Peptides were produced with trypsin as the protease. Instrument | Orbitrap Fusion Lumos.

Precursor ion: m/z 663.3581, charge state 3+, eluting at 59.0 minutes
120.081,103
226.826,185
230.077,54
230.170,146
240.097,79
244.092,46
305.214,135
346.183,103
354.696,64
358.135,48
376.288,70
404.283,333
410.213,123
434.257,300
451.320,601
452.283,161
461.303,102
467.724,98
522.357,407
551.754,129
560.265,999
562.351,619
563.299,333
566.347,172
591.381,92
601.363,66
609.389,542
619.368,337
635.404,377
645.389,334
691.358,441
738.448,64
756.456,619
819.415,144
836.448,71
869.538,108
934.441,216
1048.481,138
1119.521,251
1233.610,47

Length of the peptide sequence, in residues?
Length: 12 residues.

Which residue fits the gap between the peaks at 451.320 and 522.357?
A residue mass of 71.037, that of alanine (A), matches the observed gap of 71.037.

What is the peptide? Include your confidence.
[TMTpro]-EEQQDNAIFSAK[TMTpro]
How sure: high, 99%

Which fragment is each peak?
- imm F, 120.081
- internal DN, 230.077
- internal QD, 244.092
- cleaved tag, 305.214
- internal QDN, 358.135
- b1, 434.257
- y1, 451.320
- y2, 522.357
- b2, 563.299
- y3-H2O, 591.381
- y3, 609.389
- b3, 691.358
- y4-H2O, 738.448
- y4, 756.456
- b4, 819.415
- y5, 869.538
- b5, 934.441
- b6, 1048.481
- b7, 1119.521

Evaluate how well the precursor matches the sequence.
By calculation the m/z is 663.3575, which means an error of +0.9 ppm.

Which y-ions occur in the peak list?
y1, y2, y3, y4 and y5.